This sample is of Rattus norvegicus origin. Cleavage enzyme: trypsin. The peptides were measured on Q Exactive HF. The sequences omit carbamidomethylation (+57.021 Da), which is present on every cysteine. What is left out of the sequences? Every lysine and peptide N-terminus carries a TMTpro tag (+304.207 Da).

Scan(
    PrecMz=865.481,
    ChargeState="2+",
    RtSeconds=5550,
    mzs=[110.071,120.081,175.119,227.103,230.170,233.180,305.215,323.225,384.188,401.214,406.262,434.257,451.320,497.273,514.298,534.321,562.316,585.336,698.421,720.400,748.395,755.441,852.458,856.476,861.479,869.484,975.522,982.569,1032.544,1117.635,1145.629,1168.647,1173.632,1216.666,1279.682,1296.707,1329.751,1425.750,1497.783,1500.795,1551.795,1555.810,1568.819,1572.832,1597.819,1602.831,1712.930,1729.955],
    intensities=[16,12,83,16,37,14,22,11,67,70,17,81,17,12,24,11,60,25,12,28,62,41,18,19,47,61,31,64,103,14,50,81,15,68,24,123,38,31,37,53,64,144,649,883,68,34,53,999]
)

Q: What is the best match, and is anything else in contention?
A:
1) EQWLNGLALPER [99%]

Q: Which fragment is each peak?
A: y1 175.119, tag ion 305.215, y3-NH3 384.188, y3 401.214, a1 406.262, b1 434.257, y4-NH3 497.273, y4 514.298, a2 534.321, b2 562.316, y5 585.336, y6 698.421, a3 720.400, b3 748.395, y7 755.441, y8-NH3 852.458, p-H2O 2+ 856.476, b4 861.479, y8 869.484, b5 975.522, y9 982.569, b6 1032.544, a7 1117.635, b7 1145.629, y10 1168.647, b8 1216.666, y11-NH3 1279.682, y11 1296.707, b9 1329.751, p 1729.955

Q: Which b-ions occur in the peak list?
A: b1, b2, b3, b4, b5, b6, b7, b8 and b9.